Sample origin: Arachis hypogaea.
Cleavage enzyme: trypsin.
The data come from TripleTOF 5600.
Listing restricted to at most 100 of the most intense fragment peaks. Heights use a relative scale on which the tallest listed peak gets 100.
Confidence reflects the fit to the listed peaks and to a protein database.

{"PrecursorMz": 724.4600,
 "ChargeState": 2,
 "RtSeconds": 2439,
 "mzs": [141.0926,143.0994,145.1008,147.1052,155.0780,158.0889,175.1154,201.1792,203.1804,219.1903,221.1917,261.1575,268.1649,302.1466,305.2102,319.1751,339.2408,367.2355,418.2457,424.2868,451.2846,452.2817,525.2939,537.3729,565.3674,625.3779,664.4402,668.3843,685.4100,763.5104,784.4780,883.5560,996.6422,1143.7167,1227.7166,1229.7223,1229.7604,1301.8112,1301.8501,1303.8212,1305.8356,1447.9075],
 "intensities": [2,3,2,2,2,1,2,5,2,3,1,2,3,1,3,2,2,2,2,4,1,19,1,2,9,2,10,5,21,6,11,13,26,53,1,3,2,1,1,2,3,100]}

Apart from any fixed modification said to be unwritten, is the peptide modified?
Yes, as follows: an iTRAQ 8-plex tag on the N-terminus.

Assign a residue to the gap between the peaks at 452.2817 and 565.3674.
That is a gap of 113.0857, so it matches leucine or isoleucine (L/I) (residue mass 113.0841).

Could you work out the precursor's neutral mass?
1446.905 Da. Working: subtract the proton mass 1.00728 from the m/z, then multiply by 2.

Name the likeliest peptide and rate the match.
{"[iTRAQ8plex]-FLVVPGLVSGR": "99%"}

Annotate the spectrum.
302.1466 [y3-NH3] | 319.1751 [y3] | 367.2355 [int(VPGL)] | 418.2457 [y4] | 424.2868 [a1] | 452.2817 [b1] | 537.3729 [a2] | 565.3674 [b2] | 664.4402 [b3] | 668.3843 [y7-NH3] | 685.4100 [y7] | 763.5104 [b4] | 784.4780 [y8] | 883.5560 [y9] | 996.6422 [y10] | 1447.9075 [p]

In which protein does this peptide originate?
Methanethiol oxidase (Ahy_B04g069106, A0A444ZBQ0), residues 99 to 109; it is shared, with other genes numbering 1.